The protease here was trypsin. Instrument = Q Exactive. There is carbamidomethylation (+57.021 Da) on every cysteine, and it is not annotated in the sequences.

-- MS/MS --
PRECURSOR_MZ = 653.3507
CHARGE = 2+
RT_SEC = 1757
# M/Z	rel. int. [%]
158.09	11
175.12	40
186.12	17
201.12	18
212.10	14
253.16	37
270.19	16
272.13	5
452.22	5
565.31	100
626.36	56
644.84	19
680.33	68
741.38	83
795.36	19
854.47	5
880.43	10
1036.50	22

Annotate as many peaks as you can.
y1 = 175.12, y4 = 452.22, y5 = 565.31, y6 = 680.33, y7 = 795.36, y9 = 1036.50, b2 = 270.19, b5 = 626.36, b6 = 741.38, b7 = 854.47, y1-NH3 = 158.09, y3-NH3 = 272.13, b2-NH3 = 253.16, parent-NH3++ = 644.84

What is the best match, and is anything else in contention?
LRQIDDIYGGR, high, 99%